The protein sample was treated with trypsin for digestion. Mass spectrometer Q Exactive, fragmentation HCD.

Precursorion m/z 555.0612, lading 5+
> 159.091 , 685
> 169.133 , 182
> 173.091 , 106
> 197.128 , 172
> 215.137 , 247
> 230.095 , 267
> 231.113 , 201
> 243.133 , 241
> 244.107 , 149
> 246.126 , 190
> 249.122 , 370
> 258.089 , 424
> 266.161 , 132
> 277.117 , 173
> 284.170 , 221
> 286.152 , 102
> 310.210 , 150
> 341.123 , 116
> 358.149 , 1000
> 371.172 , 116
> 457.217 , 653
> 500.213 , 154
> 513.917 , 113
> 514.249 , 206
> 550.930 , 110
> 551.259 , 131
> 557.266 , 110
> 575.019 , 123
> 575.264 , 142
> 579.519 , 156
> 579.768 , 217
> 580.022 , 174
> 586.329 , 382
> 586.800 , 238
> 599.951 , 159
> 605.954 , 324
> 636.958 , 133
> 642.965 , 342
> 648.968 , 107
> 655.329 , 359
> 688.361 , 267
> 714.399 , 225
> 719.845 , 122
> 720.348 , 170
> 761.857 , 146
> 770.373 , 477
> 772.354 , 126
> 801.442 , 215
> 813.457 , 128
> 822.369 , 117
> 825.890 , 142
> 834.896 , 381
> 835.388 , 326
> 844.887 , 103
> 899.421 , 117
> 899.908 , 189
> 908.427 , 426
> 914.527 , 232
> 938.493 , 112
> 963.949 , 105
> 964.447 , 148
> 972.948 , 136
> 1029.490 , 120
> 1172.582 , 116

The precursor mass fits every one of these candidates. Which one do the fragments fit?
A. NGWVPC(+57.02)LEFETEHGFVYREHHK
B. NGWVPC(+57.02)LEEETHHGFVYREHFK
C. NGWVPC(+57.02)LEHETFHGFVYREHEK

A; NGWVPC(+57.02)LEFETEHGFVYREHHK. b and y ion matches: 16 for A, 8 for B and 8 for C.

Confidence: 99%
Annotated peaks: {"284.170": "y2", "1172.582": "y9", "586.800": "y9++", "655.329": "y10++", "719.845": "y11++", "770.373": "y12++", "513.917": "y12+++", "834.896": "y13++", "908.427": "y14++", "605.954": "y14+++", "972.948": "y15++", "648.968": "y15+++", "1029.490": "y16++", "772.354": "y18+++", "358.149": "b3", "457.217": "b4", "266.161": "y2-H2O", "688.361": "y5-H2O", "761.857": "y12-NH3++", "825.890": "y13-H2O++", "899.421": "y14-H2O++", "899.908": "y14-NH3++", "963.949": "y15-H2O++", "341.123": "b3-NH3", "169.133": "internal VP-CO", "197.128": "internal VP", "215.137": "internal LE-CO", "230.095": "internal PC(+57.02)-CO", "243.133": "internal LE", "244.107": "internal GW", "249.122": "internal EF-CO", "258.089": "internal PC(+57.02)", "277.117": "internal EF", "286.152": "internal WV", "371.172": "internal PC(+57.02)L", "500.213": "internal PC(+57.02)LE", "159.091": "W immonium", "514.249": "y12+++ iso1", "720.348": "y11++ iso1", "964.447": "y15-H2O++ iso1"}